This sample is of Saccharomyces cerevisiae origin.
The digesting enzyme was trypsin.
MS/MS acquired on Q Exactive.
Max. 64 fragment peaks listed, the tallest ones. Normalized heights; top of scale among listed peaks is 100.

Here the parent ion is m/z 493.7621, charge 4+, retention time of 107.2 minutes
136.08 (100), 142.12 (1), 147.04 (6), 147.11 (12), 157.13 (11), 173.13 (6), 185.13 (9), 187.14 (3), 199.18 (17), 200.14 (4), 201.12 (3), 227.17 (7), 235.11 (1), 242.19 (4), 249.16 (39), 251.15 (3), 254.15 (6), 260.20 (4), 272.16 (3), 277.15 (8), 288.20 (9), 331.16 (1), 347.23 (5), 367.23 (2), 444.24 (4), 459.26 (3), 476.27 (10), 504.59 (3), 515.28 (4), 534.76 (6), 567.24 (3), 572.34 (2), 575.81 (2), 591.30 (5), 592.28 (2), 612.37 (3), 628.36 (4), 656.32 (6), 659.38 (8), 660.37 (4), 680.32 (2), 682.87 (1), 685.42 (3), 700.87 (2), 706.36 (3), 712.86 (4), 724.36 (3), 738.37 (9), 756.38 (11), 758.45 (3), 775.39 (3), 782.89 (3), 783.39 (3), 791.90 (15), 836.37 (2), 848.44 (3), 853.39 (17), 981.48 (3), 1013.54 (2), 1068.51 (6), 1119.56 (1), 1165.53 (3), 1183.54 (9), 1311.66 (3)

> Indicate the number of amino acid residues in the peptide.
Length: 17 residues.

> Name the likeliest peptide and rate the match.
YLLASLKDSKDFDESLK (99%)

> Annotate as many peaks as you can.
{"imm Y": 136.08, "a2": 249.16, "y7": 853.39, "int(LL-CO)": 199.18, "y14++": 791.90, "y1": 147.11, "y13++": 756.38, "int(LA-CO)": 157.13, "y4": 476.27, "y10": 1183.54, "int(LA)": 185.13, "y6": 738.37, "b2": 277.15, "int(LL)": 227.17, "int(SL-CO)": 173.13, "y11++": 656.32, "y9": 1068.51, "y9++": 534.76, "int(LAS-H2O)": 254.15, "y3": 347.23, "y5": 591.30, "y2": 260.20, "y12++": 712.86, "b8-NH3++": 444.24, "y2-H2O": 242.19, "y10-H2O": 1165.53, "int(LAS)": 272.16, "int(KDSK)": 459.26, "y14-NH3++": 783.39, "y15++": 848.44, "int(SL)": 201.12, "y14-H2O++": 782.89, "y13+++": 504.59, "y8": 981.48, "y10++": 592.28, "y7-NH3": 836.37, "int(KDS)": 331.16}